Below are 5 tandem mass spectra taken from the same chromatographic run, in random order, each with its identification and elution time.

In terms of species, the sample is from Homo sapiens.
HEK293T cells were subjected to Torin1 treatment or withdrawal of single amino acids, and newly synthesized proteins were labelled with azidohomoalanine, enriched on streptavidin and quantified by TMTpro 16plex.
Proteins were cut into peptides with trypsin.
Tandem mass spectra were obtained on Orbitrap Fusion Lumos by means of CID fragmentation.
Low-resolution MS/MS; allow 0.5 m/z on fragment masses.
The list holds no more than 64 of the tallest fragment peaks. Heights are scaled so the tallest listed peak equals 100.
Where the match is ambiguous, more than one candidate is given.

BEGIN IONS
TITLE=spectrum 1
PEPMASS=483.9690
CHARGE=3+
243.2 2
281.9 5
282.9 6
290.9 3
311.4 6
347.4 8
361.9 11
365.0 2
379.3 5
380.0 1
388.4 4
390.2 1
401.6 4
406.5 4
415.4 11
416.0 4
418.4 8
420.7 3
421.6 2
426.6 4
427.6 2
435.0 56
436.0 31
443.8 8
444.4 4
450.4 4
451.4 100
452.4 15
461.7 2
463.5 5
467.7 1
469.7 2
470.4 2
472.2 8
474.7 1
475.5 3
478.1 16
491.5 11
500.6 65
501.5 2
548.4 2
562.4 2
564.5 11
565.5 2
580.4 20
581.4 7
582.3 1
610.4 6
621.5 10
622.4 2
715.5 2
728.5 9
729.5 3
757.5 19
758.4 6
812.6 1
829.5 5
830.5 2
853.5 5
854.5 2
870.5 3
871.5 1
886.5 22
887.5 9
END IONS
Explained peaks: 451.4 -> y1+, 564.5 -> y2+, 621.5 -> y3+, 361.9 -> y4++, 728.5 -> b3+, 829.5 -> b4+, 415.4 -> b4++, 886.5 -> b5+, 443.8 -> b5++, 500.6 -> b6++, 435.0 -> b5-H2O++ or y5++, 478.1 -> p-H2O+++, 452.4 -> y1+ 13C, 565.5 -> y2+ 13C, 622.4 -> y3+ 13C, 729.5 -> b3+ 13C, 830.5 -> b4+ 13C, 887.5 -> b5+ 13C
Candidates, best first:
* [+304.2071]-YLFTGLK[+304.2071] | 0.99
RT: 49.2 min

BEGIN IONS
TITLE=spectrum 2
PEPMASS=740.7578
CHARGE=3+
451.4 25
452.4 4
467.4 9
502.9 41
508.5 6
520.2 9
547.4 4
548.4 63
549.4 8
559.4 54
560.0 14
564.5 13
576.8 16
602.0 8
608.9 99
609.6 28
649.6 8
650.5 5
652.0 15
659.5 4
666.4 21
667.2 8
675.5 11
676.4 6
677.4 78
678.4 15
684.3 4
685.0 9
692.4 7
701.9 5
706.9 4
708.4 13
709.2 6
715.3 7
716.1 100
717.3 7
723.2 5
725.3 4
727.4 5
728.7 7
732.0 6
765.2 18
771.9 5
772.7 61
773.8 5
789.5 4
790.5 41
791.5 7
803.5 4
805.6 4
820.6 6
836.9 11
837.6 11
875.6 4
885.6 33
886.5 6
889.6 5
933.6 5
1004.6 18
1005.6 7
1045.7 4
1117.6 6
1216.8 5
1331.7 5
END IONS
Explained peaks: 451.4 -> y1+, 1117.6 -> y7+, 559.4 -> y7++, 1331.7 -> y9+, 666.4 -> y9++, 675.5 -> b3+, 889.6 -> b5+, 885.6 -> b13++, 502.9 -> y6++ or b6++, 608.9 -> y8++ or b8++, 1004.6 -> y6+ or b6+, 452.4 -> y1+ 13C, 676.4 -> b3+ 13C
Candidates, best first:
* [+304.2071]-EQITLDVLVEMGHK[+304.2071] | 0.95
RT: 144.2 min

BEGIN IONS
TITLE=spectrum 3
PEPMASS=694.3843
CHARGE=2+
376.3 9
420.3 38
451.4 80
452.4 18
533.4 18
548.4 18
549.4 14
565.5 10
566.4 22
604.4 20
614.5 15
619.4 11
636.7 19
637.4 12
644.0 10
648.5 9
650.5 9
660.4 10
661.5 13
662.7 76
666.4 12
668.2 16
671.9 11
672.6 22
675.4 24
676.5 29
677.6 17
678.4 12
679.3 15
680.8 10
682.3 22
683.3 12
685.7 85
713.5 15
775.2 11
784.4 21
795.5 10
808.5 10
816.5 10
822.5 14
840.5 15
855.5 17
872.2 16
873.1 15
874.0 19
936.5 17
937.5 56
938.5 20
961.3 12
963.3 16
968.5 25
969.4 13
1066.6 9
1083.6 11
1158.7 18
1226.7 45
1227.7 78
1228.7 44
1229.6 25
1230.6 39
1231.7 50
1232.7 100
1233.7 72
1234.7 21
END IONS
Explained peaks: 451.4 -> y1+, 566.4 -> y2+, 713.5 -> y3+, 784.4 -> y4+, 855.5 -> y5+, 968.5 -> y6+, 420.3 -> b1+, 533.4 -> b2+, 604.4 -> b3+, 675.4 -> b4+, 822.5 -> b5+, 937.5 -> b6+, 548.4 -> y2-H2O+, 685.7 -> p-H2O++, 452.4 -> y1+ 13C, 938.5 -> b6+ 13C, 969.4 -> y6+ 13C
Candidates, best first:
* [+304.2071]-DLAAM[+15.9949]DK[+304.2071] | 0.90
RT: 19.4 min

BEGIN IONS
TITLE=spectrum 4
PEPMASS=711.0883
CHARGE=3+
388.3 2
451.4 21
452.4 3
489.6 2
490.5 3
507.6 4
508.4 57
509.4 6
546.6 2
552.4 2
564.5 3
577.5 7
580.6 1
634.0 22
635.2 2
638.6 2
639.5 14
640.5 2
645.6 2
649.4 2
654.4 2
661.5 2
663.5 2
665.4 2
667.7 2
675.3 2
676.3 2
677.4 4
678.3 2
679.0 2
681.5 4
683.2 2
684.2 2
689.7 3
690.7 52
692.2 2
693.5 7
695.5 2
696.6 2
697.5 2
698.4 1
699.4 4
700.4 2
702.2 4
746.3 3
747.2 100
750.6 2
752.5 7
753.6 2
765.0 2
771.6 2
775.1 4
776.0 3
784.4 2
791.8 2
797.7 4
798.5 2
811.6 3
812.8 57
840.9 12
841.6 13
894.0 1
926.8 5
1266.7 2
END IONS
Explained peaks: 451.4 -> y1+, 508.4 -> y2+, 639.5 -> y3+, 752.5 -> y4+, 649.4 -> b3+, 577.5 -> b7++, 634.0 -> b8++, 690.7 -> b9++, 747.2 -> b10++, 812.8 -> b11++, 840.9 -> b12++, 681.5 -> b9-H2O++, 452.4 -> y1+ 13C, 509.4 -> y2+ 13C, 640.5 -> y3+ 13C, 753.6 -> y4+ 13C
Candidates, best first:
* [+304.2071]-TDQFPLFLIIMGK[+304.2071] | 0.99
RT: 158.8 min

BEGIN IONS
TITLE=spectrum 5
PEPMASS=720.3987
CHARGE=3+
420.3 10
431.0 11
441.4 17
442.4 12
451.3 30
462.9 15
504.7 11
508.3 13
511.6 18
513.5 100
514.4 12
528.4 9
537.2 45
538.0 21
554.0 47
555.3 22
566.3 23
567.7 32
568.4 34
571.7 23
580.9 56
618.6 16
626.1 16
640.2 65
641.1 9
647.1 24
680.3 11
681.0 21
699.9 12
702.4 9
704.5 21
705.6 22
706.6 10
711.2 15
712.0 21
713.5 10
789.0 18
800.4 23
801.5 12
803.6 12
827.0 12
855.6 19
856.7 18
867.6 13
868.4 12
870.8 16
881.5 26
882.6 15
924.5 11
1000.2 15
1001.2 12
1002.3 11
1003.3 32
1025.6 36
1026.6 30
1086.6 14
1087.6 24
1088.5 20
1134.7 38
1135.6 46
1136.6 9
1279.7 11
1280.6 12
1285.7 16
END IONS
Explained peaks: 451.3 -> y1+, 566.3 -> y2+, 713.5 -> y3+, 800.4 -> y4+, 1025.6 -> y6+, 513.5 -> y6++, 618.6 -> y8++, 647.1 -> y9++, 704.5 -> b3+, 867.6 -> b4+, 924.5 -> b5+, 462.9 -> b5++, 511.6 -> b6++, 1134.7 -> b7+, 567.7 -> b7++, 680.3 -> b9++, 801.5 -> y4+ 13C
Candidates, best first:
* [+304.2071]-HYVYGPLPQSFDK[+304.2071] | 0.99
RT: 25.5 min